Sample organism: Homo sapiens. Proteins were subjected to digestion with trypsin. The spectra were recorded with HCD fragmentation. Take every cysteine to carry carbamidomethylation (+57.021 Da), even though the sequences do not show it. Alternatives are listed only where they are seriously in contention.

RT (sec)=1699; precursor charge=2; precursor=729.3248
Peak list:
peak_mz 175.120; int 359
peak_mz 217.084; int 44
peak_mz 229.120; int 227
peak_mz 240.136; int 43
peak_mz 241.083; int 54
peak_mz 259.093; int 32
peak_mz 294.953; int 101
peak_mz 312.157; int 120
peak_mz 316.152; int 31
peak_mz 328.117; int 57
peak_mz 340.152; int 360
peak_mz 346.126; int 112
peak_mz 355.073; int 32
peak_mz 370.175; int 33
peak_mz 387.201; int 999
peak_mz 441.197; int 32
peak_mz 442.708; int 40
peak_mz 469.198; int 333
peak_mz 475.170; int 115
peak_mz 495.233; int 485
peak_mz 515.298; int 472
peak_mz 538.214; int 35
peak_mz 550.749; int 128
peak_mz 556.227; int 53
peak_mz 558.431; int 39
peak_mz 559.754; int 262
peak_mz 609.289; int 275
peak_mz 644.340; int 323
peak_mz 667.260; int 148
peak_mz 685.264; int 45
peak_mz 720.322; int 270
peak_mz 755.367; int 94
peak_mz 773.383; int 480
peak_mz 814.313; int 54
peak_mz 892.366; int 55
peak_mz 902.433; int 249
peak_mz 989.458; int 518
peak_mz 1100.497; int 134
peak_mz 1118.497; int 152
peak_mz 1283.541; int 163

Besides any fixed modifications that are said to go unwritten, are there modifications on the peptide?
Yep: cyclisation to pyroglutamate on the N-terminus.

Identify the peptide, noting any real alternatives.
(pyro)-QEVESEEEKPDR
Est. probability: 0.99

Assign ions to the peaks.
387.201 -> y3 | 989.458 -> y8 | 495.233 -> y8^2+ | 773.383 -> y6 | 515.298 -> y4 | 340.152 -> b3 | 175.120 -> y1 | 469.198 -> b4 | 644.340 -> y5 | 609.289 -> y10^2+ | 720.322 -> precursor-H2O^2+ | 559.754 -> y9^2+ | 902.433 -> y7 | 229.120 -> int. EV | 1283.541 -> b11 | 1118.497 -> y9 | 667.260 -> b6-H2O | 1100.497 -> y9-H2O | 550.749 -> y9-H2O^2+ | 312.157 -> a3 | 475.170 -> int. ESEE | 346.126 -> int. ESE | 755.367 -> y6-H2O | 328.117 -> int. ESE-H2O | 814.313 -> b7 | 241.083 -> b2 | 556.227 -> b5 | 685.264 -> b6 | 217.084 -> int. ES | 442.708 -> y7-H2O^2+ | 538.214 -> b5-H2O | 370.175 -> y3-NH3 | 259.093 -> int. EE | 441.197 -> a4 | 316.152 -> int. VES

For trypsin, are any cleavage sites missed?
Missed cleavages: none.

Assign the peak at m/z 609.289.
What appears at m/z 609.289 is y10^2+, namely the last 10 residues (VESEEEKPDR), charge 2+.

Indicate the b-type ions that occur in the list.
b2, b3, b4, b5, b6, b7 and b11.

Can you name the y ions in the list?
y1, y3, y4, y5, y6, y7, y8, y9 and y10.